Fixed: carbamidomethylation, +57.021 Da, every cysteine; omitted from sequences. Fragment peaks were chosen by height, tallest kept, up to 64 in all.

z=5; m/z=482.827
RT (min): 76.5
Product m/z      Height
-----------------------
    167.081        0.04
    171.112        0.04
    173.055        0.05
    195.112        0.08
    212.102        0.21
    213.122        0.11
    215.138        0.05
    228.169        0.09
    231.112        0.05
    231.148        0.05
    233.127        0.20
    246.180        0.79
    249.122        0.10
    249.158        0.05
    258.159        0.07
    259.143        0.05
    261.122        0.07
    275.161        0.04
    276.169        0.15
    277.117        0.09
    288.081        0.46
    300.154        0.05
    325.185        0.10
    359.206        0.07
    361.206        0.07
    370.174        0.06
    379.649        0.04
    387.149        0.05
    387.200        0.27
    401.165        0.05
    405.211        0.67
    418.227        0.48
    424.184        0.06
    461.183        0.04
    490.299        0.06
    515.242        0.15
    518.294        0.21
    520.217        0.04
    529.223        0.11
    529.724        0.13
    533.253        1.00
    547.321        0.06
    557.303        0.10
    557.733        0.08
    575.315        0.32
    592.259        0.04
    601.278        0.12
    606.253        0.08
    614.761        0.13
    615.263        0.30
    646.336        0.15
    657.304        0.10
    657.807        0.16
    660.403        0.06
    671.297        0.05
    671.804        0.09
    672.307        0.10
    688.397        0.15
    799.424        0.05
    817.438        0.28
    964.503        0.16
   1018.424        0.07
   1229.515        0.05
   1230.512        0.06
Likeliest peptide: unknown

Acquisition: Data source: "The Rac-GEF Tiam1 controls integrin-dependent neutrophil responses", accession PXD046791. Sample organism: Mus musculus. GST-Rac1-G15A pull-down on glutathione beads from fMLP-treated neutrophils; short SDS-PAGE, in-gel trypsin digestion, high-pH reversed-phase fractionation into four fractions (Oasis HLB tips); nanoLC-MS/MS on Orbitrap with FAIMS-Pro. Proteolytic enzyme: trypsin. Tandem mass spectra were obtained on Orbitrap Fusion Lumos by means of HCD fragmentation.